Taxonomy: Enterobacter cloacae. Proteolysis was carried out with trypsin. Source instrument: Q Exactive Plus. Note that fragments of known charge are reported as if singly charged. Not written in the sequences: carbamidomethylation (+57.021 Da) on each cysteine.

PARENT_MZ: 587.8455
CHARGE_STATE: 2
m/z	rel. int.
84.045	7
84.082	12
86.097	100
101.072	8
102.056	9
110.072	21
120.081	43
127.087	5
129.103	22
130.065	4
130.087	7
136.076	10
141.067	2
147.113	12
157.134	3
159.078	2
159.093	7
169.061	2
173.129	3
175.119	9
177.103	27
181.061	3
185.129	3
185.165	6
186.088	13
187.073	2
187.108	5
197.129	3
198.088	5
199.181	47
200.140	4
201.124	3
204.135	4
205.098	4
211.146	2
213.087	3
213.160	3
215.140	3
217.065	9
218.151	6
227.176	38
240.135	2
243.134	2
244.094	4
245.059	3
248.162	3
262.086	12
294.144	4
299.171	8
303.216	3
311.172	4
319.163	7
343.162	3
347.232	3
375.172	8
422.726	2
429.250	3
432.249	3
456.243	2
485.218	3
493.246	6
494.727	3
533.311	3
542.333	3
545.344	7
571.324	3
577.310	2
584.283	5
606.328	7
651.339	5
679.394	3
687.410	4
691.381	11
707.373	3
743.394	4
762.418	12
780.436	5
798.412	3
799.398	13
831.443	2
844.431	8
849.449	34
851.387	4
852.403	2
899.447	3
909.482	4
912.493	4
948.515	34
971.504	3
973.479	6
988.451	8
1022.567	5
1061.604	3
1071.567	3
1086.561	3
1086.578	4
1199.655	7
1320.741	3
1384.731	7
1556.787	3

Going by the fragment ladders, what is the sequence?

The precursor has m/z 587.8455 and charge 2+, which gives a neutral mass of 1173.676 Da.

Series: y; read from: C-terminus; start: water plus a proton (19.018):
y1 147.113: +128.095 = K
y2 248.162: +101.049 = T
y3 347.232: +99.070 = V
y4 533.311: +186.079 = W
y6 691.381: +158.070 = tentatively A + S, or G + T, order unknown
y7 762.418: +71.037 = A
y8 849.449: +87.031 = S
y9 948.515: +99.066 = V
y10 1061.604: +113.089 = L/I
Gap from the last y ion to MH+: 113.08 = L/I

So far the sequence reads LLVSA<158.070>WVTK, with masses in place of the unread parts. L = Leu or Ile.

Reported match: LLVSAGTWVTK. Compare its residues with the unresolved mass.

Gap 158.070 -> GT (158.069)
Peptide mass: 1173.676 Da (calculated).

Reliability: 99%
Matched peaks:
84.082,K-NH3 immonium
86.097,L/I immonium
129.103,y1-H2O+
130.087,y1-NH3+
147.113,y1+
159.093,W immonium
199.181,a2+
227.176,b2+
248.162,y2+
347.232,y3+
533.311,y4+
691.381,y6+
762.418,y7+
831.443,y8-H2O+
849.449,y8+
948.515,y9+
1061.604,y10+